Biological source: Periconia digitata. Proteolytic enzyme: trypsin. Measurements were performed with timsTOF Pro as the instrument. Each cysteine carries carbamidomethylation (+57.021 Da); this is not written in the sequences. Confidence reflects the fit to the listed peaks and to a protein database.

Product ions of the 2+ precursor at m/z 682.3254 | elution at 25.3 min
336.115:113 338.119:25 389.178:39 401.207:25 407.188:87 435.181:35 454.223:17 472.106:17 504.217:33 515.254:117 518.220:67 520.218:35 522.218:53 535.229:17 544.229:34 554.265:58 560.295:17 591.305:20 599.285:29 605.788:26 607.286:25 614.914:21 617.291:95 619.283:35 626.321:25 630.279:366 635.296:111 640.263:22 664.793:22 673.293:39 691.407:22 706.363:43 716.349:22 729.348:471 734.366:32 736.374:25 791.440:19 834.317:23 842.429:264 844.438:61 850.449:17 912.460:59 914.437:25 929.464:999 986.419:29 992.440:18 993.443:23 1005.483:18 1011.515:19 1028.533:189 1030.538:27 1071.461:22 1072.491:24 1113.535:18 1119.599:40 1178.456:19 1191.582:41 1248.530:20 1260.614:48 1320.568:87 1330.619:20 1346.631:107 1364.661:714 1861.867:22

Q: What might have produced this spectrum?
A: GDYVSLVDNPER (0.99)

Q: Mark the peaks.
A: y3 401.207, y4 515.254, y5 630.279, y6 729.348, y7 842.429, y8 929.464, y9 1028.533, y10 1191.582, b3 336.115, b4 435.181, b5 522.218, b6 635.296, b7 734.366, y9-NH3 1011.515, b5-H2O 504.217, b6-H2O 617.291, b7-H2O 716.349, a4 407.188

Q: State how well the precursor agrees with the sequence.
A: -3.9 ppm, based on a calculated m/z of 682.3281.

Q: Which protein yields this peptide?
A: Endoplasmic oxidoreductin (PDIGIT_LOCUS4531, A0A9W4UB47), residues 179 to 190.

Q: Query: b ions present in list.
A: b3, b4, b5, b6 and b7.